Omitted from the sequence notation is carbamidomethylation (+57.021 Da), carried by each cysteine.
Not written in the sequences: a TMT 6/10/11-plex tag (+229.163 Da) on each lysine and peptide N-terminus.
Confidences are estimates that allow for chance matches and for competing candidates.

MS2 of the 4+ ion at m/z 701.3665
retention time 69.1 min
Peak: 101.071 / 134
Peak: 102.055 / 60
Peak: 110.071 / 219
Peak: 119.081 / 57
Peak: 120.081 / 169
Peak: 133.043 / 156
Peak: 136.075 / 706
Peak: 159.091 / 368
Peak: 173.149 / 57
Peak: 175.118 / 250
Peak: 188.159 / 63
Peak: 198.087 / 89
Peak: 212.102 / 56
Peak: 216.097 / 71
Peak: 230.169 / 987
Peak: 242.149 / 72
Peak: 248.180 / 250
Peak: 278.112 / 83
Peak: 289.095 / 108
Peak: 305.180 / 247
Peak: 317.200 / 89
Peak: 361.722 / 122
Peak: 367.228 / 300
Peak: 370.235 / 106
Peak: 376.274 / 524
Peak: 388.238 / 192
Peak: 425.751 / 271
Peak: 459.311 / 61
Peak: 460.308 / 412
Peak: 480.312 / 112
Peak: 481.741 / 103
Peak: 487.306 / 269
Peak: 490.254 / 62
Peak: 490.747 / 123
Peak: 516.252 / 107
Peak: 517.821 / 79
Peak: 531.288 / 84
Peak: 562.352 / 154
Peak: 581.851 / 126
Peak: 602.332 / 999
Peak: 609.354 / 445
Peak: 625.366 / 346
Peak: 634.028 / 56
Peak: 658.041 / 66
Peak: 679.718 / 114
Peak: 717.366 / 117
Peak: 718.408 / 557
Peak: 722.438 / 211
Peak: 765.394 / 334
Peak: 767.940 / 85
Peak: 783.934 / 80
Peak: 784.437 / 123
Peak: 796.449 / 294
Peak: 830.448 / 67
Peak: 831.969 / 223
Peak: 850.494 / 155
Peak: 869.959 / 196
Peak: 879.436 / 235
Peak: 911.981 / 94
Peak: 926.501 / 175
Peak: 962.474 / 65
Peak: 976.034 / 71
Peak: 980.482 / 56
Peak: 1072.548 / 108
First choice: SAVDYNTCAGVWSQDKWK
Match confidence: 0.99
PTMs: only the fixed ones
Monoisotopic mass: 2801.4415 Da
Share of listed intensity explained: 62%
Bond coverage: 17 of 17
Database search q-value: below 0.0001
Taxon: Mus musculus
Peak annotations: 376.27 y1; 562.35 y2; 460.31 y3 2+; 517.82 y4 2+; 581.85 y5 2+; 625.37 y6 2+; 718.41 y7 2+; 767.94 y8 2+; 796.45 y9 2+; 831.97 y10 2+; 911.98 y11 2+; 317.20 b1; 388.24 b2; 487.31 b3; 602.33 b4; 765.39 b5; 879.44 b6; 980.48 b7; 962.47 b7-H2O; 459.31 a3; 198.09 int. NT-H2O; 216.10 int. NT; 278.11 int. YN; 289.10 int. CAG; 101.07 Q immonium; 133.04 C(cam) immonium; 136.08 Y immonium; 159.09 W immonium; 230.17 tag ion

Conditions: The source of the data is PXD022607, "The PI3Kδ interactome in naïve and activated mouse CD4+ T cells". The sample was prepared from Mus musculus. Experimental condition: material: CD4+ T cell blasts; extract: streptavidin affinity purification; mixed: p110δ-AviTag vs control pull-down, unstimulated vs TCR-stimulated. Digestion: trypsin. The instrument was Q Exactive Plus, and the fragmentation method was HCD.